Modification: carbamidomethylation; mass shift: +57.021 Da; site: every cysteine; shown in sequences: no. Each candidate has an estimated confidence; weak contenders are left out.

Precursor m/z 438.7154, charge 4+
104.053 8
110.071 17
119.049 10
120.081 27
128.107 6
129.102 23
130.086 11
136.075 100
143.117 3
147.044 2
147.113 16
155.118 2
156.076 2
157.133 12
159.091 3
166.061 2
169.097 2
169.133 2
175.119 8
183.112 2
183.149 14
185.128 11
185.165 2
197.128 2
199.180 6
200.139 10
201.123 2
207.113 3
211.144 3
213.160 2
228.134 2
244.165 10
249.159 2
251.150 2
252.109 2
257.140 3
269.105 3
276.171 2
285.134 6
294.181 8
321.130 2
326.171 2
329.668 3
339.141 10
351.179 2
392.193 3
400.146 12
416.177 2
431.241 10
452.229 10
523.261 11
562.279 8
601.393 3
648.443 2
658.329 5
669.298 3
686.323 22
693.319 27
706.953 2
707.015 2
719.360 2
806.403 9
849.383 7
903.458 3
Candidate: YSNHIAYPIMMHFK
Match probability: 99%
Close rivals: none
Calculated mass: 1750.8324 Da | Measured neutral mass: 1750.832 Da | Residues whose order the peaks leave open: Y1-A6
Ion assignments: Imm-M at 104.05 | Imm-H at 110.07 | Imm-F at 120.08 | y1-18 at 129.10 | y1-17 at 130.09 | Imm-Y at 136.08 | y1 at 147.11 | internal IA-28 at 157.13 | internal PI-28 at 183.15 | internal IA at 185.13 | internal PI at 211.14 | internal HI at 251.15 | internal NH at 252.11 | internal HF-28 at 257.14 | internal MH at 269.11 | y2-18 at 276.17 | internal HF at 285.13 | y2 at 294.18 | internal SNH-18 at 321.13 | internal SNH at 339.14 | internal MMH at 400.15 | internal MHF at 416.18 | y3 at 431.24 | y7^2 at 452.23 | y4 at 562.28 | a6 at 658.33 | b6-17 at 669.30 | b6 at 686.32 | y5 at 693.32 | y6 at 806.40 | b7 at 849.38 | y7 at 903.46

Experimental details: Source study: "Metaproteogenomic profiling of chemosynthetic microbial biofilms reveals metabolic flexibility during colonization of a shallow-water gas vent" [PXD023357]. Conditions of this sample: organism: microbial mat metagenome (Epsilon- and Gammaproteobacteria); material: filamentous microbial biofilm; setting: shallow-water marine gas vent, about 3 m depth; extract: total protein, Laemmli buffer and urea, in-gel trypsin digest; method: label-free nanoLC-MS/MS, C18, Q Exactive HF, data-dependent acquisition. For digestion, trypsin was used.